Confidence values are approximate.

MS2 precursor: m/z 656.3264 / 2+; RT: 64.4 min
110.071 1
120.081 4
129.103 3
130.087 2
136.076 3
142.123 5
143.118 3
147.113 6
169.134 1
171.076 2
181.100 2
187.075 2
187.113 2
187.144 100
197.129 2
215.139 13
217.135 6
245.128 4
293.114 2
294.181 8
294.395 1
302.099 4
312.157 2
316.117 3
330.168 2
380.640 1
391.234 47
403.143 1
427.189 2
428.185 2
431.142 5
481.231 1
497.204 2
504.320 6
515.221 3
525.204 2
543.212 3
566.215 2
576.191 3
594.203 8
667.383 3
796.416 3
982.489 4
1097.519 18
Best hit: TIDGEEYIPFK (0.99)
Mods: none
Chemical formula: C61H90N12O20
Theoretical neutral mass: 1310.6394 Da
Mass error: -0.9 ppm
Share of listed intensity explained: 82%
Protein match: Glutathione peroxidase 3 (GPX3, P22352)
Location: 47-57
Protein's organism: Homo sapiens
Stretches of unproven order: T1-I2, G4-E6
What each peak is:
110.071 1 ?
120.081 4 immonium F
129.103 3 y1-H2O+
130.087 2 y1-NH3+
136.076 3 immonium Y
142.123 5 ?
143.118 3 ?
147.113 6 y1+
169.134 1 ?
171.076 2 ?
181.100 2 ?
187.075 2 ?
187.113 2 ?
187.144 100 a2+
197.129 2 b2-H2O+
215.139 13 b2+
217.135 6 int. PF-CO
245.128 4 int. PF
293.114 2 int. EY
294.181 8 y2+
294.395 1 ?
302.099 4 int. DGE
312.157 2 b3-H2O+
316.117 3 int. GEE
330.168 2 b3+
380.640 1 ?
391.234 47 y3+
403.143 1 ?
427.189 2 ?
428.185 2 ?
431.142 5 int. DGEE
481.231 1 ?
497.204 2 ?
504.320 6 y4+
515.221 3 ?
525.204 2 ?
543.212 3 ?
566.215 2 ?
576.191 3 ?
594.203 8 ?
667.383 3 y5+
796.416 3 ?
982.489 4 y8+
1097.519 18 y9+

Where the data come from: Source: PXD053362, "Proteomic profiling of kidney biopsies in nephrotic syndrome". Source species: Homo sapiens. Kidney biopsies from children and adults with idiopathic nephrotic syndrome, classified as minimal change disease or focal segmental glomerulosclerosis across three age groups, were laser-microdissected into glomeruli and tubulointerstitium and analysed by label-free proteomics. The aim was to find proteomic patterns related to histological pattern and age. Recorded for this sample: material: laser-microdissected kidney biopsy tissue (FFPE); clinical group: idiopathic nephrotic syndrome. The protein sample was treated with trypsin for digestion. These are HCD spectra acquired on Orbitrap Exploris 480.